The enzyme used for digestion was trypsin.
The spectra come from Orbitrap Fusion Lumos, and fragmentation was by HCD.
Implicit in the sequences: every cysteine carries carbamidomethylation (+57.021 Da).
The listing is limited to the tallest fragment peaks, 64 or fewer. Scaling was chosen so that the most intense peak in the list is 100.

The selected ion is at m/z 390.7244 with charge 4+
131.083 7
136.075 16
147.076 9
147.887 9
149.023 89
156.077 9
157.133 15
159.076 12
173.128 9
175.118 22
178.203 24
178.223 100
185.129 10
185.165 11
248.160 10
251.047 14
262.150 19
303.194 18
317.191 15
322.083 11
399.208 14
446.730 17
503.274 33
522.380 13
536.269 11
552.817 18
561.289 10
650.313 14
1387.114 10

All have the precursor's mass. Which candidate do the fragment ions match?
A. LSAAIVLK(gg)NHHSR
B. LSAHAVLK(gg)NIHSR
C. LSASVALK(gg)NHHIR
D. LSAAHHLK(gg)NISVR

The answer is LSAAIVLK(gg)NHHSR, option A. Matched b and y ion counts: 7 for A, 3 for B, 1 for C and 1 for D.

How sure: 0.99
Fragment ions: 173.128: a2, 175.118: y1, 262.150: y2, 399.208: y3, 446.730: y6^2, 503.274: y7^2, 536.269: y4, 650.313: y5